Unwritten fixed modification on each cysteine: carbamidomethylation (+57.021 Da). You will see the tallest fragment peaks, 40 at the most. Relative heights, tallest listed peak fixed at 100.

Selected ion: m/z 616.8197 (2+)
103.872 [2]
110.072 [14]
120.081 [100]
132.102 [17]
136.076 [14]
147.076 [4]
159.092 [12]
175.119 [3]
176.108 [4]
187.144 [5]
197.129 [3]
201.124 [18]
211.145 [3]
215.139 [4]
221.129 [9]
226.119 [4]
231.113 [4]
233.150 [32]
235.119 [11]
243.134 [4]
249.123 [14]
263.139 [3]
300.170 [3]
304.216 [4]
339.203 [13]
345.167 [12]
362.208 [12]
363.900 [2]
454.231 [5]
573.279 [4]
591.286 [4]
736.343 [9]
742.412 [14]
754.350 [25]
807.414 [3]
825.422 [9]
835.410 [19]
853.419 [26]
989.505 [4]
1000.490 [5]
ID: HPQLDYVFTL [high, 99%]
PTMs: none; Chemical formula: C59H85N13O16; Monoisotopic mass: 1231.6237 Da; Precursor mass error: +0.9 ppm; Share of listed intensity explained: 81%; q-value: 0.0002; Species: Homo sapiens
Fragment ions:
  110.072 imm(H)
  120.081 imm(F)
  132.102 y1
  136.076 imm(Y)
  215.139 y2-H2O
  221.129 internal-FT-CO
  226.119 internal-PQ
  231.113 internal-FT-H2O
  233.150 y2
  235.119 b2
  249.123 internal-FT
  263.139 internal-YV
  339.203 internal-PQL
  345.167 b3-H2O
  362.208 y3-H2O
  454.231 internal-PQLD
  573.279 b5-H2O
  591.286 b5
  736.343 b6-H2O
  754.350 b6
  825.422 a7
  835.410 b7-H2O
  853.419 b7
  1000.490 b8

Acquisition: Origin (species): Homo sapiens. Sample conditions: material: brain microvessels; extract: tryptic peptides (FASP). The peptides come from proteins digested with trypsin. Data were collected with HCD fragmentation on Q Exactive HF.